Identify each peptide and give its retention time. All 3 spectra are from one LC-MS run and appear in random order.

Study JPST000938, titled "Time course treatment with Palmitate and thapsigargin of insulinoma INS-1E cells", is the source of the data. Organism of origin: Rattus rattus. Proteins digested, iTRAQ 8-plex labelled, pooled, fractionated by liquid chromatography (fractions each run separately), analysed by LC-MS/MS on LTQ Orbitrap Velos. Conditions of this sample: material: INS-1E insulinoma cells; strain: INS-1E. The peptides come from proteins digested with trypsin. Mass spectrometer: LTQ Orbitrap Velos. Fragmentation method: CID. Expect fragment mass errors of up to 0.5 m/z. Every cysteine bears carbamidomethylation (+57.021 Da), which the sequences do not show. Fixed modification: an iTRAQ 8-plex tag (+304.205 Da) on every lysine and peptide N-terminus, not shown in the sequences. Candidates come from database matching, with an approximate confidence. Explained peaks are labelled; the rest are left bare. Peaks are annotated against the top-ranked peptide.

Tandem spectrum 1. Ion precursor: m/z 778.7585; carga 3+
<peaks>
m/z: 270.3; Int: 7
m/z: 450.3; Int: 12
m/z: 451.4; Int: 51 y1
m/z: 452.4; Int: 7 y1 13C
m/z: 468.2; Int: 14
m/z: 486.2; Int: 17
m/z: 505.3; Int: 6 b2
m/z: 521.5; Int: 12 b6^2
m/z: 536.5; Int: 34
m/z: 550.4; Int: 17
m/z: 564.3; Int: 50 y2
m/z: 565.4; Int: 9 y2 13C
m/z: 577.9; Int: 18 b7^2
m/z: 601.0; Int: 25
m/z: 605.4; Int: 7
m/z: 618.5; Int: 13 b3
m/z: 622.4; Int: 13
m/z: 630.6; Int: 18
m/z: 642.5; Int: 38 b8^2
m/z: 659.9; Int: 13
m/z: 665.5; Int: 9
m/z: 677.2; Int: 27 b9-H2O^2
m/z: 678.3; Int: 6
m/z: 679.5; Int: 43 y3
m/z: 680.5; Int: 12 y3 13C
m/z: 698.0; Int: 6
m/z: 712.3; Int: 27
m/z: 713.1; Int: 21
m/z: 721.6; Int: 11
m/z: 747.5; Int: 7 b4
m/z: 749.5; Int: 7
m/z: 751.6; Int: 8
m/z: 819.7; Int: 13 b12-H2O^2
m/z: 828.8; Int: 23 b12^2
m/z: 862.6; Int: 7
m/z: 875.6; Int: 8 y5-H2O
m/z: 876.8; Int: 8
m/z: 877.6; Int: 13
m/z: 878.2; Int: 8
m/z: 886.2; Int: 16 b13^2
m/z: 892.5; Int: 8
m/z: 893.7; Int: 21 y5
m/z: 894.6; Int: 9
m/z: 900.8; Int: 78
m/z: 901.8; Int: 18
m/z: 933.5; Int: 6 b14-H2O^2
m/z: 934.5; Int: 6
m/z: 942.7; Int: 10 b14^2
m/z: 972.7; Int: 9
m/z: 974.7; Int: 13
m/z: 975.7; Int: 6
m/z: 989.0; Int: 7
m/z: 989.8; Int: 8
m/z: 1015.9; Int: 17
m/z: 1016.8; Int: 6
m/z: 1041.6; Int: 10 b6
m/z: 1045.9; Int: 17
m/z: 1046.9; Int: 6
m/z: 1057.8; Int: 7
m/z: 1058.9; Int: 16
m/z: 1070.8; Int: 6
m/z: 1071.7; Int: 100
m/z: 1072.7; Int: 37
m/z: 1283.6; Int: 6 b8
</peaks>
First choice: SLLEM[Oxidation]M[Oxidation]LESALTDIK (0.99)
RT: 63.8 min

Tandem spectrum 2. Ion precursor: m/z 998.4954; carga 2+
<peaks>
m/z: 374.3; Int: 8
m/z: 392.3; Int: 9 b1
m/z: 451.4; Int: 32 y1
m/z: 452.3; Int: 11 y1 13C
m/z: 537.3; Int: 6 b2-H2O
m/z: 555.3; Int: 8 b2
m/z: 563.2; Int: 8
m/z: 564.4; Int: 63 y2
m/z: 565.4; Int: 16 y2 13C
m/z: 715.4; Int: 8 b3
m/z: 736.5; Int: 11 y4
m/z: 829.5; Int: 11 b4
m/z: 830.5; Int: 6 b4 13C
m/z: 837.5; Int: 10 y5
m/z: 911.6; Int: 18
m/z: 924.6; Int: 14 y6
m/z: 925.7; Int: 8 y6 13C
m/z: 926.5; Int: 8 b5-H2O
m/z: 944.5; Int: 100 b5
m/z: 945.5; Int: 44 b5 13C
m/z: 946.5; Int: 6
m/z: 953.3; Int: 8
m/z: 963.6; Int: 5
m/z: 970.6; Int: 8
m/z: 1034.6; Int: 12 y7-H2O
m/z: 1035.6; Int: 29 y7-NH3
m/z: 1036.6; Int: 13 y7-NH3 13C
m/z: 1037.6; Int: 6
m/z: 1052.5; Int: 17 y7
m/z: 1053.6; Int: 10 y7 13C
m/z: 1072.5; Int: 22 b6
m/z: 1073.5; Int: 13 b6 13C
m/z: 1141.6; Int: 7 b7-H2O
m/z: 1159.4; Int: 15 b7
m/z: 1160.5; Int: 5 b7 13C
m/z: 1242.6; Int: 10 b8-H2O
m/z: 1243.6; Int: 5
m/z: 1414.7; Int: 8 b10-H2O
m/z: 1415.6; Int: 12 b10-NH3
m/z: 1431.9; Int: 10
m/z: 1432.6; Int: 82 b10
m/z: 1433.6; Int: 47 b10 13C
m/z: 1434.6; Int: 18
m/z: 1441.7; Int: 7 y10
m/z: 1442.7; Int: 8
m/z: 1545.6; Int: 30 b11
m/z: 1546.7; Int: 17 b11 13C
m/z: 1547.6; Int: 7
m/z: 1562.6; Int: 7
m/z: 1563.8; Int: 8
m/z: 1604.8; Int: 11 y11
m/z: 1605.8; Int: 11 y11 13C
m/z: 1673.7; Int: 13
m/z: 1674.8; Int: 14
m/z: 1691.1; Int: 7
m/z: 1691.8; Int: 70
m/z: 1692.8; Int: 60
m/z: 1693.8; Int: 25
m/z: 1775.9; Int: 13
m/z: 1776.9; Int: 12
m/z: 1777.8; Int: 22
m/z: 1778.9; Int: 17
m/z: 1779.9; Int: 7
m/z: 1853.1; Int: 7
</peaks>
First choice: SYCNDQSTGDIK (0.99)
RT: 25.1 min

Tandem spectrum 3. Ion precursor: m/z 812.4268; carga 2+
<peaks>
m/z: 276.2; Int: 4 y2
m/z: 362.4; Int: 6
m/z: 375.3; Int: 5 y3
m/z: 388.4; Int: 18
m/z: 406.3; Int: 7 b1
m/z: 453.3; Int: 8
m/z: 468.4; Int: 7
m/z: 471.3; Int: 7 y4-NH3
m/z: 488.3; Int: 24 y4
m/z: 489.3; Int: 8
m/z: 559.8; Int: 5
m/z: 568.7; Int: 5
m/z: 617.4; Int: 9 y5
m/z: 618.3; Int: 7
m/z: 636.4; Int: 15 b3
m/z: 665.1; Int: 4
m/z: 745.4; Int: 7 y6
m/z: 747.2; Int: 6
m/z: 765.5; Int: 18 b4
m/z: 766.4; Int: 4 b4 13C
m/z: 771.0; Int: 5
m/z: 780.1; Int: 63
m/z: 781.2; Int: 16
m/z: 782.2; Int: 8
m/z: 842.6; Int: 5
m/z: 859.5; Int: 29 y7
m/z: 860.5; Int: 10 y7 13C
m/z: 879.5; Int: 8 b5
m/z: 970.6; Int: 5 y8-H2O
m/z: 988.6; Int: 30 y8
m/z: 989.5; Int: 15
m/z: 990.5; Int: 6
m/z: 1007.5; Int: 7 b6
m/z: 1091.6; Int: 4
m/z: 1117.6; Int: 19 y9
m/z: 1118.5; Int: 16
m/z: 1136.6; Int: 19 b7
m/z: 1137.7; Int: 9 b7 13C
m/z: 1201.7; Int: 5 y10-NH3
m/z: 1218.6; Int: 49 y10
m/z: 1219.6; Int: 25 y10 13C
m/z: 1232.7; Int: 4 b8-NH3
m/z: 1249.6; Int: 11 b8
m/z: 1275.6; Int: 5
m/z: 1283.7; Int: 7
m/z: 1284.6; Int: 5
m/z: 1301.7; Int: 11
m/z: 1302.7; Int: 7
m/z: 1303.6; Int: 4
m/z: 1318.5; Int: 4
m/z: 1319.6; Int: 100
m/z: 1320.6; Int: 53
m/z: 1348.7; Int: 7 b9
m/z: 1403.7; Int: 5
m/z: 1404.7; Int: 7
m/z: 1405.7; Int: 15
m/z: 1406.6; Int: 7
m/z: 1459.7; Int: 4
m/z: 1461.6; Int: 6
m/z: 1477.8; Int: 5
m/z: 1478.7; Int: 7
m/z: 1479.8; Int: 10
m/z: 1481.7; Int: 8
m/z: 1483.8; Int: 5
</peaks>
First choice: TTEENQELVTR (0.99)
RT: 22.3 min